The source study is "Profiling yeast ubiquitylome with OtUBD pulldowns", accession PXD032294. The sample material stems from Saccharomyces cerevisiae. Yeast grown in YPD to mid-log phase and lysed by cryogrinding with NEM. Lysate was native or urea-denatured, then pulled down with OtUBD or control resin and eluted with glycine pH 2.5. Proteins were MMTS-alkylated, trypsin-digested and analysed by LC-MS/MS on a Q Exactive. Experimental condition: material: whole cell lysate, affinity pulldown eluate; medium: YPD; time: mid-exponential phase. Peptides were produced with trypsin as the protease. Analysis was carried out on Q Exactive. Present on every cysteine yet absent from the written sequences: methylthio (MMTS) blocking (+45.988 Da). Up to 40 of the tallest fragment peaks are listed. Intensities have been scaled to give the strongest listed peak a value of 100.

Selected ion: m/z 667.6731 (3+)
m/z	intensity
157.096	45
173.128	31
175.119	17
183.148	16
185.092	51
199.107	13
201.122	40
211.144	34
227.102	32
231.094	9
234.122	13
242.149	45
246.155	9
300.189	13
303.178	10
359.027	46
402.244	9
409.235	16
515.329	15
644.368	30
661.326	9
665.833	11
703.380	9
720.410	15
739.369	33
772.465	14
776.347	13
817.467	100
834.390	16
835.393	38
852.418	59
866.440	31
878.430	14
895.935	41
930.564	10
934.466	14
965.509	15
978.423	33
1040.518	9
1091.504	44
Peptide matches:
  IPSPEFNSNNEKELVQR, 99%
Mods: none | Theoretical neutral mass: 1999.9963 Da | Precursor mass error: +0.6 ppm | Matched intensity: 28% | Source protein: Increased sodium tolerance protein 2 (IST2, P38250) | Organism: Saccharomyces cerevisiae | Observed mass: 1999.997 Da | Stretches of unproven order: I1-P2, P4-E5, N7-E11
Assignments: 175.12 [y1], 183.15 [a2], 211.14 [b2], 303.18 [y2], 402.24 [y3], 515.33 [y4], 644.37 [y5], 665.83 [y11++], 739.37 [y12++], 772.47 [y6], 852.42 [y14++], 895.94 [y15++]